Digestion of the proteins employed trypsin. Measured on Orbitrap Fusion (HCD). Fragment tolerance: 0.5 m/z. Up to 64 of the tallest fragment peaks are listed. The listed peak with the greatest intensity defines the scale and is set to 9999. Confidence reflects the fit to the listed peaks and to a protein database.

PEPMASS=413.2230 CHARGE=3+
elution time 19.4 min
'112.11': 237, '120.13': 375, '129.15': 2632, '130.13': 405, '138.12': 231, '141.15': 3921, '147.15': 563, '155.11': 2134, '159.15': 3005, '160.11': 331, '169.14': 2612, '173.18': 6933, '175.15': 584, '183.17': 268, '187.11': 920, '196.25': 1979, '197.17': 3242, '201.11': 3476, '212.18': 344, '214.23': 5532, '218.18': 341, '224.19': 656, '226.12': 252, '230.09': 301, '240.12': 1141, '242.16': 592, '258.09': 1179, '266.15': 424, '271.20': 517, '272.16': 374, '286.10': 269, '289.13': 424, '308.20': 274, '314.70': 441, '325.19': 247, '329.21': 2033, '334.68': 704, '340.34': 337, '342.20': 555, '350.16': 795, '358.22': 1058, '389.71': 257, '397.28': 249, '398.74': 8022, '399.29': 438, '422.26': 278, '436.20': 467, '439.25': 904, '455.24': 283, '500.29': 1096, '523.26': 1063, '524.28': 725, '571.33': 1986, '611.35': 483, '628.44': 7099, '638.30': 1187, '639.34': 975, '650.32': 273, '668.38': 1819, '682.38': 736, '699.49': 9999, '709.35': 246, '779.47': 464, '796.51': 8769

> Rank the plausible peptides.
1. AEQIPAGGRPGGK, 0.99

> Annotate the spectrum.
  147.15 y1
  358.22 y4
  571.33 y6
  628.44 y7
  314.70 y7^2
  699.49 y8
  796.51 y9
  398.74 y9^2
  201.11 b2
  329.21 b3
  129.15 y1-18
  187.11 y2-17
  779.47 y9-17
  183.17 b2-18
  173.18 a2

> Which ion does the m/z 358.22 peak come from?
Assignment for m/z 358.22: y4, i.e. the last 4 residues (PGGK), charge 1+.

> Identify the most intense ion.
The signal at m/z 699.49 corresponds to y8, namely the last 8 residues (AGGRPGGK), charge 1+.

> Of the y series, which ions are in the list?
y1, y4, y6, y7, y8 and y9.